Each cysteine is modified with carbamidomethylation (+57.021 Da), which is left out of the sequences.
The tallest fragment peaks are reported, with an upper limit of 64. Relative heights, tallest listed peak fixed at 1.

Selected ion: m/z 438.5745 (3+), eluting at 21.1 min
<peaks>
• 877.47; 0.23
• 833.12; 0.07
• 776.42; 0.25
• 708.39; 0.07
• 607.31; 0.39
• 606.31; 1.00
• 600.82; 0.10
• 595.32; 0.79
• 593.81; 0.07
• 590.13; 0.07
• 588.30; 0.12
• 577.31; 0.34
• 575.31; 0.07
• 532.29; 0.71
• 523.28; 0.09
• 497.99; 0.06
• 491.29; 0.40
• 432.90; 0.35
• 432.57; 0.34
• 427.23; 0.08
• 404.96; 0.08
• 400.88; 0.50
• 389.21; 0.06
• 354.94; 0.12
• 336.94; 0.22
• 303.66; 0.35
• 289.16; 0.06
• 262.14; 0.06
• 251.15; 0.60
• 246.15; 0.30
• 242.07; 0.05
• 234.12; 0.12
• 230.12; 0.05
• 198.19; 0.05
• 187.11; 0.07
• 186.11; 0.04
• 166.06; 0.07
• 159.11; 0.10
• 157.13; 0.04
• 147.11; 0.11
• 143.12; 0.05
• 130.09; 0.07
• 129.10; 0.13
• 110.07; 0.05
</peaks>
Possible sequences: {"LHSVTGIDTKDK": 0.99}
Elemental formula: C56H96N16O20; Theoretical neutral mass: 1312.6987 Da; Precursor mass error: +2.3 ppm; From protein: Bestrophin-1 (BEST1, O76090); Location: 489-500; Organism: Homo sapiens; Measured neutral mass: 1312.702 Da; Order not shown by the fragments: S3-V4, T9-K10
Labelled peaks:
| m/z | ion |
|---|---|
| 110.07 | Imm-H |
| 129.10 | y1-H2O |
| 130.09 | y1-NH3 |
| 147.11 | y1 |
| 187.11 | y3-NH3^2+ |
| 246.15 | y4^2+ |
| 251.15 | b2 |
| 262.14 | y2 |
| 289.16 | b6-H2O^2+ |
| 303.66 | y5^2+ |
| 400.88 | y11^3+ |
| 432.57 | precursor-H2O^3+ |
| 432.90 | precursor-NH3^3+ |
| 491.29 | y4 |
| 523.28 | y10-H2O^2+ |
| 532.29 | y10^2+ |
| 575.31 | b11-H2O^2+ |
| 577.31 | b6-H2O |
| 588.30 | y5-H2O |
| 595.32 | b6 |
| 600.82 | y11^2+ |
| 606.31 | y5 |
| 708.39 | b7 |
| 776.42 | y7 |
| 877.47 | y8 |

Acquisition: Organism(s): Homo sapiens. Digested with trypsin. How were the ions fragmented? By HCD.